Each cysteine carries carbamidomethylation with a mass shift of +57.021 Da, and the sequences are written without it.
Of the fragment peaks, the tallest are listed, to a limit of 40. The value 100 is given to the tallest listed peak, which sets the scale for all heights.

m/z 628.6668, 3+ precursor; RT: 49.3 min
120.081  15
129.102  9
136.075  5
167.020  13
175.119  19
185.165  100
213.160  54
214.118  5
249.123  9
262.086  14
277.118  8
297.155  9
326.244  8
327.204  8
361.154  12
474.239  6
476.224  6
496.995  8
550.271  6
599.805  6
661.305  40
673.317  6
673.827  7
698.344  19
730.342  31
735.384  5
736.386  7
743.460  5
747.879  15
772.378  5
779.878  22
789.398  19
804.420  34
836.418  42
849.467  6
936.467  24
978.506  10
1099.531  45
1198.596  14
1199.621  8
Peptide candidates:
1) LVLVNM[+15.9949]VYFKGQWDR - high
PTMs: oxidation on M6; Molecular formula: C88H134N22O22S; Precursor error: +1.2 ppm; Backbone bonds with an ion: 11 of 14; Protein: Serpin B13 (SERPINB13, Q9UIV8); Location: 175-189; Taxon: Homo sapiens; Precursor neutral mass: 1882.979 Da
Matched peaks: imm(F) = 120.081, imm(Y) = 136.075, y1 = 175.119, a2 = 185.165, b2 = 213.160, int(VN) = 214.118, int(NM[+15.9949]) = 262.086, b3 = 326.244, int(LVN) = 327.204, int(VNM[+15.9949]) = 361.154, int(LVNM[+15.9949]) = 474.239, y3 = 476.224, y8²⁺ = 550.271, y9²⁺ = 599.805, y5 = 661.305, y10²⁺ = 673.317, y11-CH4SO²⁺ = 698.344, y11²⁺ = 730.342, y12-CH4SO²⁺ = 747.879, y6-NH3 = 772.378, y12²⁺ = 779.878, y6 = 789.398, y13-CH4SO²⁺ = 804.420, y13²⁺ = 836.418, y7 = 936.467, y8 = 1099.531, y9 = 1198.596

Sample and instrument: Taxon: Homo sapiens. The proteins were cleaved with trypsin. Fragmentation used: HCD.